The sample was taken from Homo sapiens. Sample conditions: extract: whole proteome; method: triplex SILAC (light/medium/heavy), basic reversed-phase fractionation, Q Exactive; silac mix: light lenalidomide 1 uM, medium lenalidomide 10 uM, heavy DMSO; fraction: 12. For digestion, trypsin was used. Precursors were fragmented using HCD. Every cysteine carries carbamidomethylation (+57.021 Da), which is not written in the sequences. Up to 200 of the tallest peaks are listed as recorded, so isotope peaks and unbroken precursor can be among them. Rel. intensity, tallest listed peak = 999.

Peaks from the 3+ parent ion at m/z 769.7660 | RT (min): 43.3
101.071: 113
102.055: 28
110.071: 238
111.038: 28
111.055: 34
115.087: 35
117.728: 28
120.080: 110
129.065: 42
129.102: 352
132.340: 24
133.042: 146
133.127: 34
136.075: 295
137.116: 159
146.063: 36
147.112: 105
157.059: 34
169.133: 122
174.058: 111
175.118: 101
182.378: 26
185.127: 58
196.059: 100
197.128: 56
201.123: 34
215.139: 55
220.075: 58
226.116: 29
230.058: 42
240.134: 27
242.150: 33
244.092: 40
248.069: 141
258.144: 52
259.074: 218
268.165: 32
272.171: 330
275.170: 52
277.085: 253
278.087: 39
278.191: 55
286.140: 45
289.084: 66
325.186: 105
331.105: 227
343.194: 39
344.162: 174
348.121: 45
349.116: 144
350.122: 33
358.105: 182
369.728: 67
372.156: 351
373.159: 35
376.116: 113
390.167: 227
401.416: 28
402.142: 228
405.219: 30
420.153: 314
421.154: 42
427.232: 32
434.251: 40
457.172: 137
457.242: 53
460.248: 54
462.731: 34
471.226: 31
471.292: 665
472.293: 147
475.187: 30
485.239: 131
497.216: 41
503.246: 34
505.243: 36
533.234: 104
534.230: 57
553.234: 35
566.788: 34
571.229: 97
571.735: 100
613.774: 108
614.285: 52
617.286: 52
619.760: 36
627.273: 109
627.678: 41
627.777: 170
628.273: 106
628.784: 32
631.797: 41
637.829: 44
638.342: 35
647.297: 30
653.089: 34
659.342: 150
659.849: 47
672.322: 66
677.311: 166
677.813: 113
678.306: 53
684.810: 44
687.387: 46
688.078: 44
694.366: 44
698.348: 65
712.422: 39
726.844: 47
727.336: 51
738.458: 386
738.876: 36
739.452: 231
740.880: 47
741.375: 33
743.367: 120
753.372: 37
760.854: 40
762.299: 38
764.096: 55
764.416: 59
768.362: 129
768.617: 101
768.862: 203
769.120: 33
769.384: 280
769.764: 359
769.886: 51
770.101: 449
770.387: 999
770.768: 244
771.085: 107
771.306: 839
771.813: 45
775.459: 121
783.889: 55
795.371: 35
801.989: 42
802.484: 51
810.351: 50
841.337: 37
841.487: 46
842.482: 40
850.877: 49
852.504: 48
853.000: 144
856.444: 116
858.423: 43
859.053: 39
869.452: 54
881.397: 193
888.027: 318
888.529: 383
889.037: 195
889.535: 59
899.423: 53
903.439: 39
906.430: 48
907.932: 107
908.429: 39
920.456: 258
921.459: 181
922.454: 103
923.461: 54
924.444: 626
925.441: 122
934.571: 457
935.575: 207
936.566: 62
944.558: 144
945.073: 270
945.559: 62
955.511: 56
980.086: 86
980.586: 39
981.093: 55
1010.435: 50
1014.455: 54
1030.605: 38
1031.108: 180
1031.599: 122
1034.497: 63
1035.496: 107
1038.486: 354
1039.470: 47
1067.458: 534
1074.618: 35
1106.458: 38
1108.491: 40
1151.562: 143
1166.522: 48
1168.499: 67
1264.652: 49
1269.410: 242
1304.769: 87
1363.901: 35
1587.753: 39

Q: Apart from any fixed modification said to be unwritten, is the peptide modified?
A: None to report.

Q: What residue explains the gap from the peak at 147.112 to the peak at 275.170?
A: With a residue mass of 128.059, glutamine (Q) matches the gap of 128.058.

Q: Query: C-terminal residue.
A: K (lysine).

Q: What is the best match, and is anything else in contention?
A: CSTAIATGLKNQKPVPAVPVQK
Confidence in the match: confident, 99%
Other candidates: none found

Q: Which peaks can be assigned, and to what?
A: imm Q 101.071; y(1)-H2O 129.102; a(1) 133.042; y(1) 147.112; a(2) 220.075; b(2)-H2O 230.058; b(2) 248.069; y(2)-NH3 258.144; int. VPA 268.165; y(2) 275.170; int. PVQ 325.186; b(3)-H2O 331.105; int. IATG 343.194; b(3) 349.116; b(3) isotope 350.122; y(7)^2+ 369.728; b(4)-H2O 402.142; b(4) 420.153; b(4) isotope 421.154; y(4) 471.292; y(4) isotope 472.293; a(5) 505.243; b(5) 533.234; p-NH3^3+ 764.096; p^3+ 769.764; p^3+ isotope 770.101; y(15)^2+ 801.989; y(15)^2+ isotope 802.484; y(16)^2+ 852.504; y(17)^2+ 888.027; y(17)^2+ isotope 888.529; y(17)^2+ 2nd isotope 889.037; y(17)^2+ 3rd isotope 889.535; y(9) 934.571; y(9) isotope 935.575; y(19)^2+ 980.086; y(19)^2+ isotope 980.586; y(19)^2+ 2nd isotope 981.093; y(20)^2+ 1030.605; y(12) 1304.769

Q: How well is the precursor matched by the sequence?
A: m/z calculated: 769.7666. Resulting error: -0.8 ppm.

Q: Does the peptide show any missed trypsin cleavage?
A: Yes, 1; the enzyme did not cut after K10.

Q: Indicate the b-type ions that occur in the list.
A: b2, b3, b4 and b5.

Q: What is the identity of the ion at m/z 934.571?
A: Ion: y(9). m/z: 934.571. Corresponds to the last 9 residues (PVPAVPVQK), charge 1+.